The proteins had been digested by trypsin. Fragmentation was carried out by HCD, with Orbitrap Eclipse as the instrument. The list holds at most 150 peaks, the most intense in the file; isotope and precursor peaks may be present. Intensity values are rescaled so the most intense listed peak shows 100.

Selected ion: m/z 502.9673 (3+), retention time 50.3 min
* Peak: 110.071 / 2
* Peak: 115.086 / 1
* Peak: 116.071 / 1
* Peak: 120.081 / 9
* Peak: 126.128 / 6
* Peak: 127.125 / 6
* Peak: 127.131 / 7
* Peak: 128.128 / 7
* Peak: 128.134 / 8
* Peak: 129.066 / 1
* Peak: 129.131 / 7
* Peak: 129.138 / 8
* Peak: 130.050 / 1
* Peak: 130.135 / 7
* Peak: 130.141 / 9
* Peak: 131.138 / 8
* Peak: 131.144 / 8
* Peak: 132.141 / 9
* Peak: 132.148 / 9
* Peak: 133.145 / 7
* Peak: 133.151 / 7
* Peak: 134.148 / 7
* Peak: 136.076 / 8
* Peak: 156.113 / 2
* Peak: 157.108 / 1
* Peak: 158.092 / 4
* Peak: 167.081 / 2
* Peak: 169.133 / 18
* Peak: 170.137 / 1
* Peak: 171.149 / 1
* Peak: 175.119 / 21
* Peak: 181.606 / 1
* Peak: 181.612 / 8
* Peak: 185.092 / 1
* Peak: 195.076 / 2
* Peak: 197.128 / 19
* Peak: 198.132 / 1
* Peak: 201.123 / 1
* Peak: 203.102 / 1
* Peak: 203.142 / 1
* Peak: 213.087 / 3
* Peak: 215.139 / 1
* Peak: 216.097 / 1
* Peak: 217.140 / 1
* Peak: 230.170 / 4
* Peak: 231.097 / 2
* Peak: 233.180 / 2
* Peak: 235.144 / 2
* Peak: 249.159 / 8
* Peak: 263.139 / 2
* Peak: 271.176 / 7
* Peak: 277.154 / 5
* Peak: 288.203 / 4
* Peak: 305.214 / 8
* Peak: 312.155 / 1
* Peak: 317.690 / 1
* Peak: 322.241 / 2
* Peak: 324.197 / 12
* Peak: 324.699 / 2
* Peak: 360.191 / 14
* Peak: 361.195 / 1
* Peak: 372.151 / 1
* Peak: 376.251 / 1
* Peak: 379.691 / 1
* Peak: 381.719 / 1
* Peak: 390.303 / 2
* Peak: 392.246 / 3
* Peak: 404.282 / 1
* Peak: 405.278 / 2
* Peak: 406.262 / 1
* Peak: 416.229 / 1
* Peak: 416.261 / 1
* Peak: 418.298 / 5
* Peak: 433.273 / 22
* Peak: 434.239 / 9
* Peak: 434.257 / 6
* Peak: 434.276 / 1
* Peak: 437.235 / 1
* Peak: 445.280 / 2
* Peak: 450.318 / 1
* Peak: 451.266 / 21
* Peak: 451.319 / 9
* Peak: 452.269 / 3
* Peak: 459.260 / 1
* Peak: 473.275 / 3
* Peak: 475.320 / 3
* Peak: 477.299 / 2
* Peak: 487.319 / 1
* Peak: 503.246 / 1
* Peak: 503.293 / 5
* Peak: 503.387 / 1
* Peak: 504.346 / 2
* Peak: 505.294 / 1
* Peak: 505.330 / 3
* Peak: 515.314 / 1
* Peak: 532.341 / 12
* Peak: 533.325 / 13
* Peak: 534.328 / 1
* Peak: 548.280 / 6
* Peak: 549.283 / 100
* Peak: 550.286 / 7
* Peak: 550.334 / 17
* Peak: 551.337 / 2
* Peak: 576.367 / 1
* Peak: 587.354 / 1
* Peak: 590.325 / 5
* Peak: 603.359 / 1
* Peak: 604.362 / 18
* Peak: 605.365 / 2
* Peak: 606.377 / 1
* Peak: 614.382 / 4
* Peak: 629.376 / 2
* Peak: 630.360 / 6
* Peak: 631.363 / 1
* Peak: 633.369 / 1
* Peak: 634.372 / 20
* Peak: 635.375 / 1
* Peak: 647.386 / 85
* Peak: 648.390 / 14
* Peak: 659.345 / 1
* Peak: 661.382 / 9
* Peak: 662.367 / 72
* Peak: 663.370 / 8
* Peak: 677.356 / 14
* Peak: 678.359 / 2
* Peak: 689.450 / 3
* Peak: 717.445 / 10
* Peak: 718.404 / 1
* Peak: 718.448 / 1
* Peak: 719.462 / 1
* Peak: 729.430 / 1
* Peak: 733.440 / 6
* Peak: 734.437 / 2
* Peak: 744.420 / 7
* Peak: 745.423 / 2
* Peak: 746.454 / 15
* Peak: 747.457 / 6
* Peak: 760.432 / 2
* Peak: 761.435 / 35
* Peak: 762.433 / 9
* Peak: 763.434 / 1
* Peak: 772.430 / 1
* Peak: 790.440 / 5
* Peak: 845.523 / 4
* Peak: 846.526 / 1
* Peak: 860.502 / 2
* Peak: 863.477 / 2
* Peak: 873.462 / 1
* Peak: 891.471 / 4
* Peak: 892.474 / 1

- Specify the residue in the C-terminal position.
  The residue is arginine (R).

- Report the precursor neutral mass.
  The neutral mass is 1505.880 Da, from (m/z − 1.00728) × 3.

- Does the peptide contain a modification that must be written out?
  Yes, modified as follows: a TMTpro tag on the N-terminus.

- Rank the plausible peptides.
  [+304.2071]-EDIVVPVYLR 0.99

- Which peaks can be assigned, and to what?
  175.12: y_1
288.20: y_2
451.27: y_3
550.33: y_4
647.39: y_5
324.20: y_5 2+
746.45: y_6
845.52: y_7
434.26: b_1
549.28: b_2
662.37: b_3
761.44: b_4
860.50: b_5
157.11: y_1-H2O
158.09: y_1-NH3
271.18: y_2-NH3
434.24: y_3-NH3
630.36: y_5-NH3
729.43: y_6-NH3
406.26: a_1
634.37: a_3
733.44: a_4
169.13: internal VP-CO
197.13: internal VP
235.14: internal VY-CO
249.16: internal YL-CO
263.14: internal VY
277.15: internal YL
360.19: internal PVY
459.26: internal VPVY
473.28: internal PVYL
136.08: immonium Y
305.21: tag ion
126.13: reporter
127.13: reporter
127.13: reporter
128.13: reporter
128.13: reporter
129.13: reporter
129.14: reporter
130.14: reporter
130.14: reporter
131.14: reporter
131.14: reporter
132.14: reporter
132.15: reporter
133.15: reporter
133.15: reporter
134.15: reporter
170.14: internal VP-CO isotope
198.13: internal VP isotope
324.70: y_5 2+ isotope
361.20: internal PVY isotope
452.27: y_3 isotope
550.29: b_2 isotope
551.34: y_4 isotope
631.36: y_5-NH3 isotope
635.38: a_3 isotope
648.39: y_5 isotope
663.37: b_3 isotope
734.44: a_4 isotope
747.46: y_6 isotope
762.43: b_4 isotope
763.43: b_4 2nd isotope
846.53: y_7 isotope

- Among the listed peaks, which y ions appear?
  y1, y2, y3, y4, y5, y6 and y7.

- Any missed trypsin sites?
  Zero.